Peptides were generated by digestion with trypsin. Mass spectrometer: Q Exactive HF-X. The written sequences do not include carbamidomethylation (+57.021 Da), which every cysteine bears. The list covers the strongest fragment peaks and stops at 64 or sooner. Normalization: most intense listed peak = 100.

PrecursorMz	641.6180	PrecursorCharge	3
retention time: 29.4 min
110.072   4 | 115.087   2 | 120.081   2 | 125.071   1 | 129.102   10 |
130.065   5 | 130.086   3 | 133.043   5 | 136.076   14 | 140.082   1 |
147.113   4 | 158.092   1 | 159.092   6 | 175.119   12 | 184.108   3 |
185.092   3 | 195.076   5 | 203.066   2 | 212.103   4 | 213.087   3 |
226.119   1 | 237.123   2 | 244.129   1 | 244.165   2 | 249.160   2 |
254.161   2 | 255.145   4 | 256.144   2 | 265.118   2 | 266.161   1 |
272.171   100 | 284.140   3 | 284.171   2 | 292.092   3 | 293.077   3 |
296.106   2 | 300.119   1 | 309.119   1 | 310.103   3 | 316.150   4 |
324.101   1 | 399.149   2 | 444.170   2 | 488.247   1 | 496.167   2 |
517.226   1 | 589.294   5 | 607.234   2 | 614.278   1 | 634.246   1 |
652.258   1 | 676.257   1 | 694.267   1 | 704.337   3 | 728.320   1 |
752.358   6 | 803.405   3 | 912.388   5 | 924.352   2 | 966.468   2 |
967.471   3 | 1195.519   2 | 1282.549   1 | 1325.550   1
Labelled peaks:
133.04: imm(C(cam))
136.08: imm(Y)
158.09: y1-NH3
159.09: imm(W)
175.12: y1
184.11: a2
185.09: internal-SP
195.08: b2-NH3
212.10: b2
213.09: internal-PD
237.12: internal-YT-CO
244.13: internal-DK
254.16: y2-H2O
255.15: y2-NH3
256.14: internal-PW-CO
265.12: internal-YT
272.17: y2
284.14: internal-PW
296.11: internal-CY-CO
309.12: b3-H2O
310.10: b3-NH3
324.10: internal-CY
399.15: internal-PDAD
444.17: internal-PWC
488.25: y4
496.17: b5-NH3
589.29: y5
607.23: internal-PWCY
614.28: internal-PDADKS
728.32: b7
752.36: y6
912.39: y7
1195.52: y9
1282.55: y10
Peptide: NPDADKSPWCYTTDPR 0.99
Mods: only the fixed ones
Calculated monoisotopic mass: 1921.8265 Da
Precursor mass error: +3.0 ppm
Matched intensity: 75%
Cleavages seen: 9 of 15
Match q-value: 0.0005
Stretches of unproven order: N1-P2, D3-K6, P8-W9, T13-D14
Probably co-isolated: SDLYVSDAFHK (2+, m/z 641.31): y1 147.11, b2 203.07, y2 284.17, b3 316.15, y6 704.34, y7 803.41, y8 966.47